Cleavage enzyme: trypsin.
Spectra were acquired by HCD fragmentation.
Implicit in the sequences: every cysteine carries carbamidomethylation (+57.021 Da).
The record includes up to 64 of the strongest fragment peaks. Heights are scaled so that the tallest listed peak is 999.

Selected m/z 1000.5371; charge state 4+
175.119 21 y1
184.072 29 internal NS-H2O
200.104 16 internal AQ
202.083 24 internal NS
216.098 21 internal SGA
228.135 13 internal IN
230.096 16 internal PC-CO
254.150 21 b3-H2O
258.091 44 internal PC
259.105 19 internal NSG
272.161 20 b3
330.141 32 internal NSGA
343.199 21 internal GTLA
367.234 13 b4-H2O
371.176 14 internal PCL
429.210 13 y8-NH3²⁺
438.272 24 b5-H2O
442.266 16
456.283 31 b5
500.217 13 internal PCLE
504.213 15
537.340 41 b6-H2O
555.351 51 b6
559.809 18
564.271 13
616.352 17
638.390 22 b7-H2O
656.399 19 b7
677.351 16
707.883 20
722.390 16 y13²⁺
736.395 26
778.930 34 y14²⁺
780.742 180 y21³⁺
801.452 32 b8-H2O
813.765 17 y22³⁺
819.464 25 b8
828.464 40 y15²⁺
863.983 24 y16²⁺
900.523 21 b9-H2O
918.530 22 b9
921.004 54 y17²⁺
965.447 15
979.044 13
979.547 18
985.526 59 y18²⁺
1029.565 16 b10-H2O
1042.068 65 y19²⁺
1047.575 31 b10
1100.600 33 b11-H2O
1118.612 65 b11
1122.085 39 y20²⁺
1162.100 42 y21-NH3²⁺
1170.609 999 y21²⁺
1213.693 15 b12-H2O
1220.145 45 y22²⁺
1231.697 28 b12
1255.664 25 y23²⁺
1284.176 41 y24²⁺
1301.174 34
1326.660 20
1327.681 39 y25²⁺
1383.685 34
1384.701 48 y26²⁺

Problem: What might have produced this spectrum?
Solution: LGTLAVTYVEAINSGAVPCLENAVITLAQRENSAAVQR
Confidence in the match: 0.99